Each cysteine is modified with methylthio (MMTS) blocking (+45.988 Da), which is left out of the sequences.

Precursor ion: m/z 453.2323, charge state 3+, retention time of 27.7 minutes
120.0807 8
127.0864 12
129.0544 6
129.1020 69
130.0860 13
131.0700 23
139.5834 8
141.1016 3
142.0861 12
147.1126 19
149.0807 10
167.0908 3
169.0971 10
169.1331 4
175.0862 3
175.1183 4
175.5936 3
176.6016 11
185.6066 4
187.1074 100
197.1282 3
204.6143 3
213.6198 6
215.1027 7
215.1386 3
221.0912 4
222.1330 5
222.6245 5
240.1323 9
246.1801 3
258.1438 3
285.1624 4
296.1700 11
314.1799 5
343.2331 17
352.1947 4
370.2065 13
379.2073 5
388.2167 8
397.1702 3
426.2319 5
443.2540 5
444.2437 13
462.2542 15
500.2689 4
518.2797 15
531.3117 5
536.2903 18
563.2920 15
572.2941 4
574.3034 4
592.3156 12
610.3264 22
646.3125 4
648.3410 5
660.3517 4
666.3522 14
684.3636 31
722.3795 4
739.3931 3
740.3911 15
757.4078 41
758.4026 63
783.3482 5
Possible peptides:
1. DVEEKPESTPVK (prob. 0.99)
Mods: none
Calculated mass: 1356.6773 Da
Precursor mass error: -1.6 ppm
Share of listed intensity explained: 40%
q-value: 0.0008
Neutral mass: 1356.675 Da
Interpreted peaks: 129.1020 -> y1-H2O+; 130.0860 -> y1-NH3+; 147.1126 -> y1+; 187.1074 -> a2+; 215.1027 -> b2+; 246.1801 -> y2+; 343.2331 -> y3+; 379.2073 -> y7++; 443.2540 -> y8++; 531.3117 -> y5+; 563.2920 -> y10-H2O++; 572.2941 -> y10++; 660.3517 -> y6+; 739.3931 -> y7-H2O+; 757.4078 -> y7+

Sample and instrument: Sampled organism(s): Marchantia polymorpha. Digestion: trypsin. Instrument = Orbitrap Exploris 480; fragmentation = HCD.